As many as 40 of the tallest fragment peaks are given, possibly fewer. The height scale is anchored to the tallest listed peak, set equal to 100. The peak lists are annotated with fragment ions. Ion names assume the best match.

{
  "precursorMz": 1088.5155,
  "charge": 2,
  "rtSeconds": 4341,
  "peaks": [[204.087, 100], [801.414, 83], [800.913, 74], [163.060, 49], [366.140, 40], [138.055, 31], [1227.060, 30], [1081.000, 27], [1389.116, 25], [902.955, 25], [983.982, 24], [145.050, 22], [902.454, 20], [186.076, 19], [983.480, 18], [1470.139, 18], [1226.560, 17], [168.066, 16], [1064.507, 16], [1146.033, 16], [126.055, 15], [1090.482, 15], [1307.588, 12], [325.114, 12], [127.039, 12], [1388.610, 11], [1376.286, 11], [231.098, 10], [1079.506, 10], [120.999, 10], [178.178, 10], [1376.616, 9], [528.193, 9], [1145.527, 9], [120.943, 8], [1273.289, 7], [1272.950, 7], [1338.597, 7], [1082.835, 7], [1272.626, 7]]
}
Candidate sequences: not identified

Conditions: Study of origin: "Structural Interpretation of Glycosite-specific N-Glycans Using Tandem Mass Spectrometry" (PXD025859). Conditions of this sample: organism: Mus musculus; material: brain; treatment: sialidase. The peptides come from proteins digested with trypsin. Peptides were fragmented with HCD and the spectra were recorded on Orbitrap Fusion Lumos.